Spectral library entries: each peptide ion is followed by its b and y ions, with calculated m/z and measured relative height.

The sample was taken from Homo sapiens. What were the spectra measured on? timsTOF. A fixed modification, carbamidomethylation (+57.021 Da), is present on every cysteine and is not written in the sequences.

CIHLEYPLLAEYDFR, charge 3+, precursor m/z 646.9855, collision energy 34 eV
* m=322.187 i=615 y2
* m=411.181 i=377 b3
* m=457.215 i=803 b7 2+
* m=457.224 i=844 y7 2+
* m=513.758 i=672 b8 2+
* m=524.265 i=672 b4
* m=600.278 i=836 y4
* m=653.308 i=1000 b5
* m=708.346 i=287 y11 2+
* m=729.320 i=623 y5
* m=800.357 i=926 y6
* m=816.371 i=754 b6
* m=833.417 i=426 y13 2+
* m=913.424 i=164 b7
* m=913.441 i=615 y7
* m=1026.508 i=508 b8
* m=1026.526 i=524 y8
* m=1123.578 i=328 y9

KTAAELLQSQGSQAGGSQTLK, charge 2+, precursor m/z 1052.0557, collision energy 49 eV
* m=361.245 i=339 y3
* m=372.224 i=670 b4
* m=489.303 i=725 y4
* m=501.267 i=605 b5
* m=576.335 i=422 y5
* m=614.351 i=367 b6
* m=633.357 i=542 y6
* m=690.378 i=807 y7
* m=727.435 i=1000 b7
* m=761.415 i=936 y8
* m=855.493 i=404 b8
* m=889.474 i=83 y9
* m=942.525 i=688 b9
* m=1033.527 i=395 y11
* m=1070.584 i=257 b10
* m=1248.618 i=697 y13
* m=1342.696 i=504 b13
* m=1376.676 i=468 y14
* m=1489.760 i=367 y15

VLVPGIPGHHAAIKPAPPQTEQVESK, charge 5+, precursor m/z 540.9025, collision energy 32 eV
* m=213.160 i=595 b2
* m=234.145 i=569 y2
* m=312.228 i=638 b3
* m=363.187 i=552 y3
* m=462.256 i=569 y4
* m=466.302 i=767 b5
* m=523.262 i=1000 y9 2+
* m=571.788 i=621 y10 2+
* m=590.314 i=672 y5
* m=607.307 i=983 y11 2+
* m=719.357 i=440 y6
* m=776.422 i=621 y14 2+
* m=820.405 i=638 y7
* m=915.989 i=561 y17 2+
* m=948.463 i=388 y8
* m=1045.516 i=250 y9

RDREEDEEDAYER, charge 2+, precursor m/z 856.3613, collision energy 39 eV
* m=538.262 i=1000 y4
* m=653.289 i=353 y5
* m=686.322 i=206 b5
* m=782.332 i=569 y6
* m=801.349 i=480 b6
* m=911.374 i=941 y7
* m=1026.401 i=284 y8
* m=1174.461 i=412 b9